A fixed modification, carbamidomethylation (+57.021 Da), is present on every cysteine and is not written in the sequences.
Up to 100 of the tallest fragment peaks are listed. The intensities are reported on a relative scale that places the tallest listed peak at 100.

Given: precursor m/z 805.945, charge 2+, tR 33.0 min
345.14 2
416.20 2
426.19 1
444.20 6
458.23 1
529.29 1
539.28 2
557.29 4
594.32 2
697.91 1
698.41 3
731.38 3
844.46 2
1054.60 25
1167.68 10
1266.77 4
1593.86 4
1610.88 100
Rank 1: TDGAVLPILHLNGYK (prob. 0.99)
Chemical formula: C74H119N19O21 | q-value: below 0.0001 | Neutral mass: 1609.875 Da
Fragment annotation: 345.14 = b(4); 426.19 = b(5)-H2O; 444.20 = b(5); 529.29 = a(6); 539.28 = b(6)-H2O; 557.29 = b(6); 594.32 = y(5); 697.91 = y(13)(2+); 731.38 = y(6); 844.46 = y(7); 1054.60 = y(9); 1167.68 = y(10); 1610.88 = precursor

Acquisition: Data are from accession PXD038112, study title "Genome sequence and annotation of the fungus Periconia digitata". Species sampled: Periconia digitata. Experimental condition: strain: Y3 (CNCM I-4278); material: mycelium. The proteins were cleaved with trypsin. Acquired on timsTOF Pro.